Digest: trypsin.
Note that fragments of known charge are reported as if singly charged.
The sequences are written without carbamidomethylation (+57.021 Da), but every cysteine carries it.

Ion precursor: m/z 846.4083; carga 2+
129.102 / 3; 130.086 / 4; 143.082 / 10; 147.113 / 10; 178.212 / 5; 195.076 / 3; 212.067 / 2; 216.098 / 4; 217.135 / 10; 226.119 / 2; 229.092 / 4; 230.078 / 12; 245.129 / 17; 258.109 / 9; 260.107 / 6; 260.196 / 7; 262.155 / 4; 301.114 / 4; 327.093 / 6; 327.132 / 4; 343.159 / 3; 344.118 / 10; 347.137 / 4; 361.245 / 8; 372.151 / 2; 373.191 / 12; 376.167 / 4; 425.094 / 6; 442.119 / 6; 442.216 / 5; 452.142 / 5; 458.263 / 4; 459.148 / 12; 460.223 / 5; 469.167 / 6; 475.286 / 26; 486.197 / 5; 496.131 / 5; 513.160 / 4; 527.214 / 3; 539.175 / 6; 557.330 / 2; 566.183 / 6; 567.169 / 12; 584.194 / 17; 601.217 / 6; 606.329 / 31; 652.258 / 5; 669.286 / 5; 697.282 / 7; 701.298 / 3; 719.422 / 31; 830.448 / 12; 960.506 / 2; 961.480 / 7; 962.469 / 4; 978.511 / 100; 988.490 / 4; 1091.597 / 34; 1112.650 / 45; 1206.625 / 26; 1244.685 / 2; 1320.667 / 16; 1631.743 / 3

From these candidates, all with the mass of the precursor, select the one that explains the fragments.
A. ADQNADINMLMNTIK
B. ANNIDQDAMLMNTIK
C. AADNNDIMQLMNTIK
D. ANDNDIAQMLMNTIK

C, AADNNDIMQLMNTIK. Ion types: b and y; matched: 6 for A, 6 for B, 14 for C and 8 for D.

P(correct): 0.99
Fragment matches: {"129.10": "y1-H2O", "130.09": "y1-NH3", "143.08": "b2", "147.11": "y1", "216.10": "internal-NT", "229.09": "internal-NN", "230.08": "internal-DN", "258.11": "b3", "260.11": "internal-MQ", "260.20": "y2", "301.11": "internal-ADN", "343.16": "internal-NDI", "344.12": "internal-DNN", "347.14": "internal-MNT", "361.25": "y3", "372.15": "b4", "373.19": "internal-IMQ", "458.26": "y4-NH3", "459.15": "internal-DNND", "460.22": "internal-LMNT", "469.17": "b5-NH3", "475.29": "y4", "486.20": "b5", "584.19": "b6-NH3", "601.22": "b6", "606.33": "y5", "697.28": "b7-NH3", "830.45": "y7-NH3", "960.51": "y8-H2O", "961.48": "y8-NH3", "978.51": "y8", "1091.60": "y9", "1206.63": "y10", "1320.67": "y11"}